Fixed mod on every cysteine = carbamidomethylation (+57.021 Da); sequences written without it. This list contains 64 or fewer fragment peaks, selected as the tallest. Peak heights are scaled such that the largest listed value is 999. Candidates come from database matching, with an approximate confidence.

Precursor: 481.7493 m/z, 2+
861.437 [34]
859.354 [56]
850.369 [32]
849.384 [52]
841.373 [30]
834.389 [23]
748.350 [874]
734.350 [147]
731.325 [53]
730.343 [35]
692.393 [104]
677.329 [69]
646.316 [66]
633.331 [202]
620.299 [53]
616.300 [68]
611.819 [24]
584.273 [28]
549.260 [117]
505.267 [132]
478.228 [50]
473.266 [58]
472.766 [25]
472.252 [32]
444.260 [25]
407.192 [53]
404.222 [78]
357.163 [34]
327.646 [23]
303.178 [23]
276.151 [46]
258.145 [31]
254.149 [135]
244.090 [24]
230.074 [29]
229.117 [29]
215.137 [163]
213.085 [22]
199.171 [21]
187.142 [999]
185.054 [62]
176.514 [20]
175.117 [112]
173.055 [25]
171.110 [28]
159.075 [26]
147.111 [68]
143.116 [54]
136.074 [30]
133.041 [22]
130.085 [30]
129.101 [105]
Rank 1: TLDQTTQR - near certain, 99%
Modifications: none
Formula: C38H67N13O16
Monoisotopic mass: 961.4829 Da
Matched intensity: 60%
Backbone bonds with an ion: 7 of 7
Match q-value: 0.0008
Order taken from the database: none
Annotation:
175.117 y1
187.142 a2
215.137 b2
229.117 int. LD
244.090 int. DQ
303.178 y2
404.222 y3
505.267 y4
616.300 y5-NH3
633.331 y5
730.343 y6-H2O
731.325 y6-NH3
748.350 y6
861.437 y7

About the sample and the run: Proteins were digested with trypsin. Setup: Orbitrap Exploris 480, HCD.